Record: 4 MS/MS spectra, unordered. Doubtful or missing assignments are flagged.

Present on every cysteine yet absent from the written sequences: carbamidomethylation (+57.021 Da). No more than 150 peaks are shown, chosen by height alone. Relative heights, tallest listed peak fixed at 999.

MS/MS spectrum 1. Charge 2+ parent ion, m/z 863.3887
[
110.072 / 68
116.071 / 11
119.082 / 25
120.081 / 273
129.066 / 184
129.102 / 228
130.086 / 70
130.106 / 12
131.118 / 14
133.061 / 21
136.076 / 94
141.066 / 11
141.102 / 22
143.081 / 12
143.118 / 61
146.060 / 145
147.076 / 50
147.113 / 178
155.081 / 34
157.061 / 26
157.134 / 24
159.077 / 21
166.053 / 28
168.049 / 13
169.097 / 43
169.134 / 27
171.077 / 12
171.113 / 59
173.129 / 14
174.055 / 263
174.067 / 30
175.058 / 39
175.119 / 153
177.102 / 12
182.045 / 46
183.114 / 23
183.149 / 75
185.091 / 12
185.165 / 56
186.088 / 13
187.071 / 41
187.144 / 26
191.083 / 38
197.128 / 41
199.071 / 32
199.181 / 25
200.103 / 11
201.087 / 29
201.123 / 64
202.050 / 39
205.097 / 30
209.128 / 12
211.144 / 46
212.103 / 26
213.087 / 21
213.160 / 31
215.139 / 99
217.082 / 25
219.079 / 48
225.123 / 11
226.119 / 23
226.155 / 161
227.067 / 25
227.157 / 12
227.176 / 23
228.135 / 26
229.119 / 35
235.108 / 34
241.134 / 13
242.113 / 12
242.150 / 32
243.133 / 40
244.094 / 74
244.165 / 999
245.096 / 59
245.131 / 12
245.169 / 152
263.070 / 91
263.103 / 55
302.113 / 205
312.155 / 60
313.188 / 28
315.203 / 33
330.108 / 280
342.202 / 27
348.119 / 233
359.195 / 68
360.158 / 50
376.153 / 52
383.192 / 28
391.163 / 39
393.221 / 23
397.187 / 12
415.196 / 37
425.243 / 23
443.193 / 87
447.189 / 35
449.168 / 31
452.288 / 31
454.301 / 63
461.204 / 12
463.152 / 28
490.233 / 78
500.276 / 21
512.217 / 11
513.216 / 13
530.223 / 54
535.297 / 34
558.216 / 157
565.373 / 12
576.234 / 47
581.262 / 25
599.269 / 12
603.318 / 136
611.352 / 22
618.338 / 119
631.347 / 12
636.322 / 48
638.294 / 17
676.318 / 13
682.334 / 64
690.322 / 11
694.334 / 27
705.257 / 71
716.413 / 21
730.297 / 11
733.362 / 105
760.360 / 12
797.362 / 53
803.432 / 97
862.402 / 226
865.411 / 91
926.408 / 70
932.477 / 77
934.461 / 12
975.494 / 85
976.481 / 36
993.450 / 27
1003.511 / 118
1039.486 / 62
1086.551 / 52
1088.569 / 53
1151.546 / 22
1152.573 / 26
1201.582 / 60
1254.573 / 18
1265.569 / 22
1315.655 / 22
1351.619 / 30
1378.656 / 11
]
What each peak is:
y_1	147.113
y_2	244.165
y_3	359.195
y_4	490.233
y_5	603.318
y_7	803.432
y_8	932.477
y_9	1003.511
y_11	1265.569
y_12	1378.656
b_2	348.119
b_3	461.204
b_4	576.234
y_1-H2O	129.102
y_1-NH3	130.086
y_2-H2O	226.155
y_10-CH4SO	1086.551
y_11-CH4SO	1201.582
b_2-H2O	330.108
b_3-H2O	443.193
b_4-H2O	558.216
b_5-H2O	705.257
int LMD	360.158
int LDM[Oxidation]	376.153
int W[Dioxidation]LD	447.189
int DM[Oxidation]AE	463.152
y_1-H2O 13C	130.106
y_2-H2O 13C	227.157
y_2 13C	245.169
Peptide matches:
1) EW[Dioxidation]LDM[Oxidation]AESILMDPK	0.90

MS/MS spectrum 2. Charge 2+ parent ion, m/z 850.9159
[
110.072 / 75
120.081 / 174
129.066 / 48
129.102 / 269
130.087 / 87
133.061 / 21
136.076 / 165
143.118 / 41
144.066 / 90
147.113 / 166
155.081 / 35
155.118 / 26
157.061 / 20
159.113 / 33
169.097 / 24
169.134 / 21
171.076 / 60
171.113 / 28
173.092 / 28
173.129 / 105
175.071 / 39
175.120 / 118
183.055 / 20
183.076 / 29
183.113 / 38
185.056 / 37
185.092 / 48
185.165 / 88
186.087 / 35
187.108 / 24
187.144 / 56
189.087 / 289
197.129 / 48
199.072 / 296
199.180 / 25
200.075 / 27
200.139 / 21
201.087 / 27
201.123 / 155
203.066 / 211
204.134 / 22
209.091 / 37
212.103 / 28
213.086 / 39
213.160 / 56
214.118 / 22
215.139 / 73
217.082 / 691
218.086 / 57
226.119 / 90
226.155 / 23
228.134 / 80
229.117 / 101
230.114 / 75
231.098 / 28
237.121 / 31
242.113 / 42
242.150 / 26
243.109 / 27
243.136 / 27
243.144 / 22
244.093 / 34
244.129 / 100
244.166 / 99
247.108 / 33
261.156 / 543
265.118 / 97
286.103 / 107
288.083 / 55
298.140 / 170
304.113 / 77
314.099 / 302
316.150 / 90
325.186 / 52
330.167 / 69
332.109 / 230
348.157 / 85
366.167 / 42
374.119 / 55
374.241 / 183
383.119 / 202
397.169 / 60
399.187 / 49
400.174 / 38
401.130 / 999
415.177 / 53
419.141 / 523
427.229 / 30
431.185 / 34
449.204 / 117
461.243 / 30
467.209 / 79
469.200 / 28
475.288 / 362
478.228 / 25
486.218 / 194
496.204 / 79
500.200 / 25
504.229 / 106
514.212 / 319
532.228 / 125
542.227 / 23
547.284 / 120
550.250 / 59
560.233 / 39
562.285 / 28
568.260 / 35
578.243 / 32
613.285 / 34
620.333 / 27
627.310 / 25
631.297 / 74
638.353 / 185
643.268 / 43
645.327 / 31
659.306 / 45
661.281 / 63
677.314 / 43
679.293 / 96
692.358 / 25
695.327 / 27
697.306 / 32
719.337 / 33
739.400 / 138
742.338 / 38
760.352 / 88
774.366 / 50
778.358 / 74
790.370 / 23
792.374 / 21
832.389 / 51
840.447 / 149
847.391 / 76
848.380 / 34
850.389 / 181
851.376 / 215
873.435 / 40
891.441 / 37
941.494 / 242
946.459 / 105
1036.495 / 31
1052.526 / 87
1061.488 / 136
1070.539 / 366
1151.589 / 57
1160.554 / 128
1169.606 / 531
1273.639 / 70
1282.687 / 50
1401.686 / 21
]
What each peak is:
y_1	147.113
y_2	261.156
y_3	374.241
y_4	475.288
y_5	638.353
y_6	739.400
y_7	840.447
y_8	941.494
y_9	1070.539
y_10	1169.606
y_11	1282.687
b_2	217.082
b_3	332.109
b_4	419.141
b_5	532.228
b_6	631.297
y_1-H2O	129.102
y_1-NH3	130.087
y_2-H2O	243.144
y_2-NH3	244.129
y_9-H2O	1052.526
y_10-H2O	1151.589
b_2-H2O	199.072
b_3-H2O	314.099
b_4-H2O	401.130
b_5-H2O	514.212
b_6-H2O	613.285
a_2	189.087
a_3	304.113
a_5	504.229
int SI-CO	173.129
int DS-CO	175.071
int SI-H2O	183.113
int DS-H2O	185.056
int IV-CO	185.165
int TI-CO	187.144
int TI-H2O	197.129
int IN-CO	200.139
int SI	201.123
int DS	203.066
int ET-H2O	213.086
int IV	213.160
int TI	215.139
int IN	228.134
int VE	229.117
int ET	231.098
int TY-H2O	247.108
int TY	265.118
int DSI-H2O	298.140
int DSI	316.150
int VET	330.167
int TTY-H2O	348.157
int TTY	366.167
immonium Y	136.076
b_2-H2O 13C	200.075
b_2 13C	218.086
Peptide matches:
1) DTDSIVETTTYTINK	0.75

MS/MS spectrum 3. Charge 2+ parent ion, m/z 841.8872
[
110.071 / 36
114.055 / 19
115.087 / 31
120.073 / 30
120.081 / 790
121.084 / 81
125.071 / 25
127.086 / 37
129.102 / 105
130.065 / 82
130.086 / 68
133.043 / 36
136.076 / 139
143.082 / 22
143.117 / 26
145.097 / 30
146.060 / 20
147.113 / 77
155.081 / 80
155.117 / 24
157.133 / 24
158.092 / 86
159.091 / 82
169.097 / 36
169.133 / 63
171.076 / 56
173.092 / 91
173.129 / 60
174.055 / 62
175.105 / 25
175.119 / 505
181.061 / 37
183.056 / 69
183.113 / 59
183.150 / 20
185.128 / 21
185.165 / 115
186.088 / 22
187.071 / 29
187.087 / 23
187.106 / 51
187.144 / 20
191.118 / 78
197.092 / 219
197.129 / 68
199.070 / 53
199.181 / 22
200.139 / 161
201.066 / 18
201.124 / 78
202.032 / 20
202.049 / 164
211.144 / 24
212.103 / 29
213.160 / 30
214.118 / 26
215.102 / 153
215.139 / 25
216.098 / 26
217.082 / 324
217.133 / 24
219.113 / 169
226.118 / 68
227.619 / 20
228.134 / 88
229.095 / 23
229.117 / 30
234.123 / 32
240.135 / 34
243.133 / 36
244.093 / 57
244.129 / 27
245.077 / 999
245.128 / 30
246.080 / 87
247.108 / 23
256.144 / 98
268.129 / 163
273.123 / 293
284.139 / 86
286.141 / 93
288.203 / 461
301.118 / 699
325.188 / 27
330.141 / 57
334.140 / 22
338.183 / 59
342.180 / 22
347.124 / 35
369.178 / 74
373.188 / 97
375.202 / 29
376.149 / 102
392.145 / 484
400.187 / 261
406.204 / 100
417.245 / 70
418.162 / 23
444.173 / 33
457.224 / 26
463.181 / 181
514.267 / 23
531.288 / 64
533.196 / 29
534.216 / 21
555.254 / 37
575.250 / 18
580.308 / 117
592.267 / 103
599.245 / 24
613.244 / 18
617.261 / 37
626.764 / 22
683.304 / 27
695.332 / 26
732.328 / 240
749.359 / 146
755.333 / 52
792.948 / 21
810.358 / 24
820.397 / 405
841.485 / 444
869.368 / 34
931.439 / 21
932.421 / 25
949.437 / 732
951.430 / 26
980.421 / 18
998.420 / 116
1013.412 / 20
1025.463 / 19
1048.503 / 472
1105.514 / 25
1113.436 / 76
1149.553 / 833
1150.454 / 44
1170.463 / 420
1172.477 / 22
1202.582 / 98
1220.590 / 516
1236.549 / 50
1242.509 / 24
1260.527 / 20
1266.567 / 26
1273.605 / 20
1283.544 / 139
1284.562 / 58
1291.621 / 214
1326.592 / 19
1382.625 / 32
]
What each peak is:
y_1	175.119
y_2	288.203
y_3	417.245
y_4	531.288
y_5	749.359
y_6	820.397
y_7	949.437
y_8	1048.503
y_9	1149.553
y_10	1220.590
y_11	1291.621
b_2	245.077
b_3	392.145
b_4	463.181
b_5	534.216
y_1-NH3	158.092
y_4-NH3	514.267
y_5-NH3	732.328
y_10-H2O	1202.582
y_11-H2O	1273.605
b_6-H2O	617.261
a_2	217.082
int AA-CO	115.087
int AA	143.082
int AT-CO	145.097
int AT-H2O	155.081
int AT	173.092
int TV-CO	173.129
int TV-H2O	183.113
int FA-CO	191.118
int TV	201.124
int EL-CO	215.139
int NE-CO	216.098
int FA	219.113
int AAT-H2O	226.118
int VE	229.117
int EL	243.133
int NE	244.093
int AAT	244.129
int EAW[Dioxidation]N	533.196
immonium F	120.081
immonium W	159.091
immonium F 13C	121.084
b_2 13C	246.080
Peptide matches:
1) DEFAATVEAW[Dioxidation]NELR	0.90

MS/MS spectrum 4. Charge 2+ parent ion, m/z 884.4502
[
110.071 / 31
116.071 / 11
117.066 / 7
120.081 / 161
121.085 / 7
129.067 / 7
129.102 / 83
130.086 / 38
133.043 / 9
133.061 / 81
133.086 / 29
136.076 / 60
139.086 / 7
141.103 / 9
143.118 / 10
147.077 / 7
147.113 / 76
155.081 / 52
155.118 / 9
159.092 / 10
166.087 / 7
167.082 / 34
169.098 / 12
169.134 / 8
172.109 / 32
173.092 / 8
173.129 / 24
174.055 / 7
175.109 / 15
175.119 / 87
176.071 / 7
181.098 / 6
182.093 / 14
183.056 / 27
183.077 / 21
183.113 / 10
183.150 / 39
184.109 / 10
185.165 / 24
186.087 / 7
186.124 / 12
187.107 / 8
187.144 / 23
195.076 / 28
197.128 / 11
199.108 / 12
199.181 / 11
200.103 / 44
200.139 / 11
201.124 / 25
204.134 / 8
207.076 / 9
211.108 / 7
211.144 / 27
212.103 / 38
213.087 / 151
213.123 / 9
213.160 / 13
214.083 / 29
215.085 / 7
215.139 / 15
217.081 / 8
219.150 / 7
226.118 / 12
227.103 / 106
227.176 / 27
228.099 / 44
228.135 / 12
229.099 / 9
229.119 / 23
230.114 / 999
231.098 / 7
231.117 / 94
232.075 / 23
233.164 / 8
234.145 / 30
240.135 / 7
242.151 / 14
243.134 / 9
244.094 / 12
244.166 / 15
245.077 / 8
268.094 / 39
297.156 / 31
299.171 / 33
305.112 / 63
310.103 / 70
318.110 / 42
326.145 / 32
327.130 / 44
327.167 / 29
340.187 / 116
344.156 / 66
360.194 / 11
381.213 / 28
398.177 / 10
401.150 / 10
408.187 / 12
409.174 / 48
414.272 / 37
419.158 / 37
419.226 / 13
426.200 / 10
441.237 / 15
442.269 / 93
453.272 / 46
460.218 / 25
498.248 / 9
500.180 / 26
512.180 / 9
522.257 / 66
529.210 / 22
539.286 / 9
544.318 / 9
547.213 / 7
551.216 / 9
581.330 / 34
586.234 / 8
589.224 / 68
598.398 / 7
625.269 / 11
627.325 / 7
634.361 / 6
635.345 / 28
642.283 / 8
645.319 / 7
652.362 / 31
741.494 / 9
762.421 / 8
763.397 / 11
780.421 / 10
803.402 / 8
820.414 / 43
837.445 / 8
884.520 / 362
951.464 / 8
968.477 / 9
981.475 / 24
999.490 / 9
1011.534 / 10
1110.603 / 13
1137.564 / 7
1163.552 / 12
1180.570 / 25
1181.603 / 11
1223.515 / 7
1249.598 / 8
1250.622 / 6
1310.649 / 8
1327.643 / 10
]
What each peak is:
y_1	133.061
y_2	230.114
y_3	344.156
b_2	200.103
b_3	297.156
b_4	426.200
b_5	539.286
b_6	652.362
b_7	780.421
b_8	837.445
y_2-H2O	212.103
y_2-NH3	213.087
y_3-H2O	326.145
y_3-NH3	327.130
b_2-H2O	182.093
b_2-NH3	183.077
b_4-H2O	408.187
b_4-NH3	409.174
b_5-NH3	522.257
b_6-H2O	634.361
b_6-NH3	635.345
b_7-H2O	762.421
b_7-NH3	763.397
b_8-NH3	820.414
b_9-NH3	951.464
b_11-H2O	1180.570
a_2	172.109
int AP-CO	141.103
int AP	169.098
int QG	186.087
int TI-CO	187.144
int TI-H2O	197.128
int PE-CO	199.108
int LL-CO	199.181
int LN-CO	200.139
int TI	215.139
int PE	227.103
int LL	227.176
int LN	228.135
int ET	231.098
int LQ	242.151
int EL	243.134
int LQG	299.171
int GME	318.110
int PEL	340.187
int GMET	419.158
int TILN	442.269
int PELL	453.272
int PELLQ	581.330
y_2 13C	231.117
Peptide matches:
1) QAPELLQGMETILNPN	0.90

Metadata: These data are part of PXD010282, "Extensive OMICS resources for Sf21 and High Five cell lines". Organisms in this study: Spodoptera frugiperda and Trichoplusia ni. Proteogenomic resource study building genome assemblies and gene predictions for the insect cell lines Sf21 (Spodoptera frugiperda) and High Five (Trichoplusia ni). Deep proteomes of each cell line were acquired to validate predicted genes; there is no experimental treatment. Enzymatic digestion was performed using trypsin. Note that fragments of known charge are reported as if singly charged.